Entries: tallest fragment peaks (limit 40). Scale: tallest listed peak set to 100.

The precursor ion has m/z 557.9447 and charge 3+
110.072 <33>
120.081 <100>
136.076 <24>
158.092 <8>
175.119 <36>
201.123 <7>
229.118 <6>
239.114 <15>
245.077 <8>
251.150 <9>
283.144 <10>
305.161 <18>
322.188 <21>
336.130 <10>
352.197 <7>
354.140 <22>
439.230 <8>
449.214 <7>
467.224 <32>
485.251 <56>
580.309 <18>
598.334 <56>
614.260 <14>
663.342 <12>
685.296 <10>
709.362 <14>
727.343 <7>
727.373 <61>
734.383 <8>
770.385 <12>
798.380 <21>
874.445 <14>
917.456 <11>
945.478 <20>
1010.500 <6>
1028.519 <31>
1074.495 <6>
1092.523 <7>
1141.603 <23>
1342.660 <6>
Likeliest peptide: IDTHLM[+15.9949]AFEIYFR (secure, 99%)
PTMs: oxidation on M6; Share of listed intensity explained: 93%; Cleavages seen: 11 of 12; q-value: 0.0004; Observed mass: 1670.812 Da
Explained peaks:
120.081: imm(F)
727.373: y5
598.334: y4
485.251: y3
175.119: y1
110.072: imm(H)
467.224: b4
1028.519: y8-CH4SO
136.076: imm(Y)
1141.603: y9-CH4SO
354.140: internal-DTH
798.380: b7
322.188: y2
945.478: y7
305.161: y2-NH3
580.309: b5
239.114: internal-TH
874.445: y6
709.362: y5-H2O
663.342: b6-CH4SO
770.385: a7
336.130: internal-DTH-H2O
251.150: internal-HL
158.092: y1-NH3
734.383: b7-CH4SO
439.230: a4
449.214: b4-H2O
352.197: internal-THL
201.123: a2
727.343: b6
1092.523: y8
1074.495: b9
1010.500: b9-CH4SO
229.118: b2
1342.660: y10

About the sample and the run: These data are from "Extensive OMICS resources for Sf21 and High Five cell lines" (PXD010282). The study covers Spodoptera frugiperda and Trichoplusia ni. Proteolysis: trypsin. Fragment m/z values are singly charged equivalents where a charge could be assigned, and as recorded otherwise.